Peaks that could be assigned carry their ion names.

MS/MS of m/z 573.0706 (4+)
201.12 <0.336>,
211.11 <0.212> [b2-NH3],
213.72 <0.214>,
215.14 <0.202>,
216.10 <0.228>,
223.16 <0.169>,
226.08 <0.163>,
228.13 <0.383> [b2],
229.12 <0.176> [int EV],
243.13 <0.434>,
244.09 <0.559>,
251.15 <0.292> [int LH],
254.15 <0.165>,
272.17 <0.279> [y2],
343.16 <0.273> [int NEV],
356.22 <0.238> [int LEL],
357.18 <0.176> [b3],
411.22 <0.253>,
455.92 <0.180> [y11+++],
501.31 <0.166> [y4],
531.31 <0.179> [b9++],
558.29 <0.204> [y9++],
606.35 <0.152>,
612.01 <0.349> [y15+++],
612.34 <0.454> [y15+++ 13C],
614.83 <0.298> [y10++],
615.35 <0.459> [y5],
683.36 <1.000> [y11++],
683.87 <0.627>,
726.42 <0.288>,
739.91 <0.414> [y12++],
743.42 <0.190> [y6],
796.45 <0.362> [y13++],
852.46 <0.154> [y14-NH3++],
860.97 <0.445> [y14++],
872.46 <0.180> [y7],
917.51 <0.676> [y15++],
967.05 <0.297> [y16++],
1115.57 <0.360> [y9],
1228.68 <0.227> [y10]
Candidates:
#1 INEVLELLHLDKEQNTKPR (confident, 99%)
Modifications: none
Error: +1.9 ppm
Bonds covered: 14 of 18
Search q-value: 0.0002
Stretches of unproven order: I1-N2, D11-K12, T16-K17, P18-R19

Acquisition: The sample is from Rattus norvegicus. Primary rat hepatocyte proteins digested and analysed by LC-MS/MS on a Q Exactive HF-X to identify 3-OH-NBP-modified Cys, Lys and Ser sites. Digestion protease: trypsin. Acquired on Q Exactive HF-X.